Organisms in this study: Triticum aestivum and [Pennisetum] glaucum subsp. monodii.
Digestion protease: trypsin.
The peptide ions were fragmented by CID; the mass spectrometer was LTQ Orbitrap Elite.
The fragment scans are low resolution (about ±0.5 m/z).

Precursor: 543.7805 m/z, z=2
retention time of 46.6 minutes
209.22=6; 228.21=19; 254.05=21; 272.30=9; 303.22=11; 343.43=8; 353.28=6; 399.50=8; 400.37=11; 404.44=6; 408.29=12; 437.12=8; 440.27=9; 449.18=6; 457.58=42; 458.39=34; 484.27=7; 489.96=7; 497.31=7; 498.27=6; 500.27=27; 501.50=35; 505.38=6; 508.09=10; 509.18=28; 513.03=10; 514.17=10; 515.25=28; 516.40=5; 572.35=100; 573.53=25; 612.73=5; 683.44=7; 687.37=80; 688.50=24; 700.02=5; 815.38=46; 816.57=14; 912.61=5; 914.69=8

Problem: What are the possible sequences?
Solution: ATVQDPATGAR, 99%

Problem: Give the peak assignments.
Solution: [(228.21, "y2-H2O"), (254.05, "b3-H2O"), (272.30, "b3"), (303.22, "y3"), (400.37, "b4"), (404.44, "y4"), (408.29, "y8(2+)"), (457.58, "y9(2+)"), (497.31, "b5-H2O"), (515.25, "b5"), (516.40, "b5 isotope"), (572.35, "y6"), (573.53, "y6 isotope"), (683.44, "b7"), (687.37, "y7"), (688.50, "y7 isotope"), (815.38, "y8"), (816.57, "y8 isotope"), (912.61, "b10")]

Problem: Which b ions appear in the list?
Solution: b3, b4, b5, b7 and b10.

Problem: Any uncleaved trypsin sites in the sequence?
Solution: No missed cleavages.